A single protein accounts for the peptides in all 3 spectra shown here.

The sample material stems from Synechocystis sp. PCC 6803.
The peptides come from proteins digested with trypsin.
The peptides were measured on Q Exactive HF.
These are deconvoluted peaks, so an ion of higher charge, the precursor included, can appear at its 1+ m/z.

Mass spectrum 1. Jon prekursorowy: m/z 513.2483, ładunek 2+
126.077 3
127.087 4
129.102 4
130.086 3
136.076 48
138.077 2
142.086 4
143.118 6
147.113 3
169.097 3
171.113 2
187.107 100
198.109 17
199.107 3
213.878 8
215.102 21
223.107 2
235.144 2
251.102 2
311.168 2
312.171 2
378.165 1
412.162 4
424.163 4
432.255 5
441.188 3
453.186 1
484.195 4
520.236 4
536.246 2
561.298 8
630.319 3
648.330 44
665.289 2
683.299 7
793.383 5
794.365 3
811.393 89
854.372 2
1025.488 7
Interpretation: DVYSEREK (0.99)
Fragment annotation: 129.102 [y1-H2O]; 130.086 [y1-NH3]; 136.076 [imm(Y)]; 147.113 [y1]; 187.107 [a2]; 215.102 [b2]; 223.107 [internal YS-CO]; 251.102 [internal YS]; 378.165 [b3]; 432.255 [y3]; 536.246 [internal YSER]; 561.298 [y4]; 630.319 [y5-H2O]; 648.330 [y5]; 793.383 [y6-H2O]; 794.365 [y6-NH3]; 811.393 [y6]; 1025.488 [parent]

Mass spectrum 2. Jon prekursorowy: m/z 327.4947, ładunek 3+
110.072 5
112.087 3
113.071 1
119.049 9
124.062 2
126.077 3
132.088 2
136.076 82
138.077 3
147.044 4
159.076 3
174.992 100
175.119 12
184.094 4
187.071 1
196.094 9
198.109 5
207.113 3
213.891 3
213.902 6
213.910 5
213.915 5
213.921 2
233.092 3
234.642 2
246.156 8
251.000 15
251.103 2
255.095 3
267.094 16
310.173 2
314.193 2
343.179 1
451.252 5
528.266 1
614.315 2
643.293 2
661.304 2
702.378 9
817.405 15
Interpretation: YDAYHRR (0.95)
Fragment annotation: 110.072 [imm(H)]; 112.087 [imm(R-NH3)]; 136.076 [imm(Y)]; 175.119 [y1]; 234.642 [y3^2]; 251.103 [a2]; 314.193 [y2-NH3]; 343.179 [y5-NH3^2]; 451.252 [y3-NH3]; 528.266 [internal AYHR]; 614.315 [y4-NH3]; 702.378 [y5]; 817.405 [y6]

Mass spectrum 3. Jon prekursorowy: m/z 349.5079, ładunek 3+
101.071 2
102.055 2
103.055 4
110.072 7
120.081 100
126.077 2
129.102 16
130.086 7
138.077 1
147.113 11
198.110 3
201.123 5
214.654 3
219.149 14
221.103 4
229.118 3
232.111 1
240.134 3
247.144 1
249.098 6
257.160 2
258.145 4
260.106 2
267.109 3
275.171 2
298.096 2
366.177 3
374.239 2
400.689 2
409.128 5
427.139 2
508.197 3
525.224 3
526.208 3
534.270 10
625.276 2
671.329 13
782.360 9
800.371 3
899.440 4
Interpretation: FVEHC[Carbamidomethyl]VQK (0.99)
Fragment annotation: 101.071 [imm(Q)]; 102.055 [imm(E)]; 110.072 [imm(H)]; 120.081 [imm(F)]; 129.102 [y1-H2O]; 130.086 [y1-NH3]; 147.113 [y1]; 201.123 [internal VE-CO]; 219.149 [a2]; 229.118 [internal VE]; 232.111 [internal C[Carbamidomethyl]V-CO]; 247.144 [b2]; 249.098 [internal EH-H2O]; 257.160 [y2-H2O]; 258.145 [y2-NH3]; 260.106 [internal C[Carbamidomethyl]V]; 267.109 [internal EH]; 275.171 [y2]; 298.096 [internal HC[Carbamidomethyl]]; 366.177 [internal VEH]; 374.239 [y3]; 400.689 [y6^2]; 409.128 [internal EHC[Carbamidomethyl]-H2O]; 427.139 [internal EHC[Carbamidomethyl]]; 525.224 [internal HC[Carbamidomethyl]VQ]; 526.208 [internal VEHC[Carbamidomethyl]]; 534.270 [y4]; 671.329 [y5]; 782.360 [y6-H2O]; 800.371 [y6]; 899.440 [y7]

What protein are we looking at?
Phycobilisome rod-core linker polypeptide CpcG (cpcG, P73093).

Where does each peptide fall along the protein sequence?
FVEHCVQK (103-110), DVYSEREK (115-122), YDAYHRR (181-187).

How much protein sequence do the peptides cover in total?
9%, that is 23 of 249 residues.